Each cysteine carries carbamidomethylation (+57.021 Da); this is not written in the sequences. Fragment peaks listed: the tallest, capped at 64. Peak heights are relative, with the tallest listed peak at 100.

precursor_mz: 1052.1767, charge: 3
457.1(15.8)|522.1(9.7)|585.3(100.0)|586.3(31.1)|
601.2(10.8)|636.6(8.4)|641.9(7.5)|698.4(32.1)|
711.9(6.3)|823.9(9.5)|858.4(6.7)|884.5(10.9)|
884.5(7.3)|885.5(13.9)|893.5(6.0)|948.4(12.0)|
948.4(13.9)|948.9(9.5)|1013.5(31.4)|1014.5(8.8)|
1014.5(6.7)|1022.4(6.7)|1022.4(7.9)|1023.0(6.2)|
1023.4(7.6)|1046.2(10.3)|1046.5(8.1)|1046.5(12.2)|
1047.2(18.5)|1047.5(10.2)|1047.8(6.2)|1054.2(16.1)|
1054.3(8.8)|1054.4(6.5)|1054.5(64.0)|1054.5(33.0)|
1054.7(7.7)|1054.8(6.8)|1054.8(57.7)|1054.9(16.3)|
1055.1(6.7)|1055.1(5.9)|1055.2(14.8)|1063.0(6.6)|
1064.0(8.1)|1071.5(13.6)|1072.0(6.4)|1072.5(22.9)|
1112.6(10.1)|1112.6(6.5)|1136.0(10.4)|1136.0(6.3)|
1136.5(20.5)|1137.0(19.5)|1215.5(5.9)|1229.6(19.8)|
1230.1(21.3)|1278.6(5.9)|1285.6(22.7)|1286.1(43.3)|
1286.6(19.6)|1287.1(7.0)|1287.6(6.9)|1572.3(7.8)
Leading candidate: EVDEQM(+15.99)LNVQNKNSSYFVEWIPNNIK, highly likely, 90%
Formula: C139H212N36O46S; Theoretical neutral mass: 3153.5077 Da; Mass error: +0.2 ppm; Intensity explained: 34%; Backbone bonds with an ion: 9 of 25; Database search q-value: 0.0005
Fragment ions: 585.3 = y5 | 698.4 = y6 | 884.5 = y7 | 1013.5 = y8 | 1112.6 = y9 | 711.9 = y11²⁺ | 601.2 = b5 | 823.9 = b14²⁺ | 948.4 = b16²⁺ | 1071.5 = b18²⁺ | 1136.5 = b19²⁺ | 1285.6 = b21²⁺ | 1046.2 = precursor-H2O³⁺ | 586.3 = y5 13C | 1014.5 = y8 13C

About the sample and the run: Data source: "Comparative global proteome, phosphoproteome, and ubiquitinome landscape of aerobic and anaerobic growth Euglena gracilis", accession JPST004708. The sample was obtained from Euglena gracilis. Sample conditions: strain: NIES-48; material: cells; treatment: anaerobic (sealed, dark, no shaking, 2 days); medium: nitrogen-free modified Cramer-Myers medium pH 3.5; extract: K-epsilon-GG ubiquitin remnant peptide enrichment; method: timsTOF HT, 60 min gradient, DDA. Proteins were subjected to digestion with trypsin. Fragment masses are of low resolution, good to about 0.5 m/z.